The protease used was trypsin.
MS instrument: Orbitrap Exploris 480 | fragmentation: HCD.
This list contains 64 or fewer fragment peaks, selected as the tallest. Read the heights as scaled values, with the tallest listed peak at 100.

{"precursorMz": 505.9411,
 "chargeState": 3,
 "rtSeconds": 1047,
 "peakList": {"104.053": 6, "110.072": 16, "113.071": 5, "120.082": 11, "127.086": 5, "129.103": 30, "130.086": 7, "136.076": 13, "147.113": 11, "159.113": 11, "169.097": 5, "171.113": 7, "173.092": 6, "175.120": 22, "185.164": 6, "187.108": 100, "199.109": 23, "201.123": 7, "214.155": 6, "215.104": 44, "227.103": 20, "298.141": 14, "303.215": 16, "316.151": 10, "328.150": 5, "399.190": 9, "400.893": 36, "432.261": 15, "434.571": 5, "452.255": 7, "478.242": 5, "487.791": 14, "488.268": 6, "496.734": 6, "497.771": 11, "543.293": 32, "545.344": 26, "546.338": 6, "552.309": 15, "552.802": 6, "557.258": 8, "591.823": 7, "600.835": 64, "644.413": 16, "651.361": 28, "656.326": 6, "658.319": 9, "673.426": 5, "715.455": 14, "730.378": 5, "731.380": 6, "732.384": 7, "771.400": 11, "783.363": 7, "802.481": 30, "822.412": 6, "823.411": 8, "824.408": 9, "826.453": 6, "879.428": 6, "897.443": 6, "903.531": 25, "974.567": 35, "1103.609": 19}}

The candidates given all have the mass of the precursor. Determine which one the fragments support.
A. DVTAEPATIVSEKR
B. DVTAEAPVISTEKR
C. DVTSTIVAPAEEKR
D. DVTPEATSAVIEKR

DVTPEATSAVIEKR (D).

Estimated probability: 99%
Ions assigned: internal AV (171.11), internal AT (173.09), y(1) (175.12), a(2) (187.11), internal TP (199.11), internal VT (201.12), b(2) (215.10), internal PE (227.10), b(3)-H2O (298.14), y(2) (303.22), b(3) (316.15), internal TPE (328.15), internal TPEA (399.19), y(11)³⁺ (400.89), y(3) (432.26), y(9)²⁺ (487.79), y(4) (545.34), y(10)²⁺ (552.31), internal PEATSA (557.26), y(11)²⁺ (600.84), y(5) (644.41), y(12)²⁺ (651.36), y(6) (715.46), b(8)-H2O (783.36), y(7) (802.48), y(8) (903.53), y(9) (974.57), y(10) (1103.61)